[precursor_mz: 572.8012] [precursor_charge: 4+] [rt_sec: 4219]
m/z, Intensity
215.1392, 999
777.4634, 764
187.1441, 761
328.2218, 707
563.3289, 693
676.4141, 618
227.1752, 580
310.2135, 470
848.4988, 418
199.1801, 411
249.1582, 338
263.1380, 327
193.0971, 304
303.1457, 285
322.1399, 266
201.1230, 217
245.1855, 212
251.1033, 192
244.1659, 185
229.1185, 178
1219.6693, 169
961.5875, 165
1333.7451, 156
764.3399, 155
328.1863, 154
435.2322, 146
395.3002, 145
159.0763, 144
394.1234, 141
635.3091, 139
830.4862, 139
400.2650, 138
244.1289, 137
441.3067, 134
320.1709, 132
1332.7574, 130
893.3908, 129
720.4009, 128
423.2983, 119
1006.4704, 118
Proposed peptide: TGYIDYDKLEELATLYRPK
Confidence: firm
Calculated mass: 2287.1736 Da; Cleavages seen: 11 of 18; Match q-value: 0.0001; Source protein: Serine hydroxymethyltransferase (MMYC01_202659, A0A175WE49); Location: 222-240
Ion assignments: 159.08 = b2; 244.17 = y2; 322.14 = b3; 394.12 = int(DYD); 400.27 = y3; 563.33 = y4; 676.41 = y5; 777.46 = y6; 830.49 = y7-H2O; 848.50 = y7; 961.59 = y8; 1219.67 = y10; 1332.76 = y11

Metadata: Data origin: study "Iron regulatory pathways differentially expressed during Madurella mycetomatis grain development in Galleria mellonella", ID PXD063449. The specimen is from Madurella mycetomatis. Recorded for this sample: strain: MM55; material: mycelia; treatment: iron limitation; time: 7 days; medium: iron-deplete yeast nitrogen base with glucose and glutamine, pH 6.5; extract: SDS lysate, FASP tryptic digest. The peptides come from proteins digested with trypsin. Recorded with HCD fragmentation (instrument: Q Exactive).